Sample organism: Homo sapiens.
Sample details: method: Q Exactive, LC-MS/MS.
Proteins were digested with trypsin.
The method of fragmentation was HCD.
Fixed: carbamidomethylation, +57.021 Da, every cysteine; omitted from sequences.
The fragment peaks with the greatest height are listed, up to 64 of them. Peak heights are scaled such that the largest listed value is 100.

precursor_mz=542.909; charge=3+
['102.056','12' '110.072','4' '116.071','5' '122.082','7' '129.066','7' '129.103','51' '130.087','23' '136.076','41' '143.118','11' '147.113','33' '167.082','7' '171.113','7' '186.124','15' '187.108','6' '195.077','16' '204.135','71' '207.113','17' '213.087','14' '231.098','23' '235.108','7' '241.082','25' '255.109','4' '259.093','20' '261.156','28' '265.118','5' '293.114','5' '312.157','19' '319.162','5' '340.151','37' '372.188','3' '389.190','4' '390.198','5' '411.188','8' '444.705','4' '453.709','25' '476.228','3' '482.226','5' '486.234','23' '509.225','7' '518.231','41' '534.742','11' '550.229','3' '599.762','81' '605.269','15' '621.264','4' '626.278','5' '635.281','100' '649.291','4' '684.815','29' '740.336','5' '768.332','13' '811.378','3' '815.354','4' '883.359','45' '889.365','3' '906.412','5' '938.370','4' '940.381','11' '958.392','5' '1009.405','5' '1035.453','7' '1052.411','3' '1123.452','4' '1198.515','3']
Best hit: EEVAYEERACEGGK
Est. probability: 99%
Alternatives: nothing close
PTMs: only the fixed ones
Molecular formula: C66H103N19O27S
Calculated monoisotopic mass: 1625.6992 Da
Cleavages seen: 12 of 13
Organism: Homo sapiens
Order not fixed by the main ion series: none
Ion assignments:
['102.056','12' [a1+] '110.072','4' [none] '116.071','5' [none] '122.082','7' [none] '129.066','7' [none] '129.103','51' [y1-H2O+] '130.087','23' [y1-NH3+] '136.076','41' [imm. Y] '143.118','11' [internal VA-CO] '147.113','33' [y1+] '167.082','7' [none] '171.113','7' [internal VA] '186.124','15' [y2-H2O+] '187.108','6' [y2-NH3+] '195.077','16' [none] '204.135','71' [y2+] '207.113','17' [internal AY-CO] '213.087','14' [none] '231.098','23' [a2+] '235.108','7' [internal AY] '241.082','25' [b2-H2O+] '255.109','4' [none] '259.093','20' [b2+] '261.156','28' [y3+] '265.118','5' [internal YE-CO] '293.114','5' [internal YE] '312.157','19' [none] '319.162','5' [none] '340.151','37' [b3-H2O+] '372.188','3' [y4-H2O+] '389.190','4' [y7++] '390.198','5' [y4+] '411.188','8' [b4-H2O+] '444.705','4' [y8-H2O++] '453.709','25' [y8++] '476.228','3' [none] '482.226','5' [none] '486.234','23' [internal EERA] '509.225','7' [y9-H2O++] '518.231','41' [y9++] '534.742','11' [none] '550.229','3' [y5+] '599.762','81' [y10++] '605.269','15' [none] '621.264','4' [y6+] '626.278','5' [y11-H2O++] '635.281','100' [y11++] '649.291','4' [none] '684.815','29' [y12++] '740.336','5' [y13-H2O++] '768.332','13' [none] '811.378','3' [none] '815.354','4' [none] '883.359','45' [none] '889.365','3' [none] '906.412','5' [y8+] '938.370','4' [none] '940.381','11' [none] '958.392','5' [none] '1009.405','5' [none] '1035.453','7' [y9+] '1052.411','3' [none] '1123.452','4' [none] '1198.515','3' [y10+]]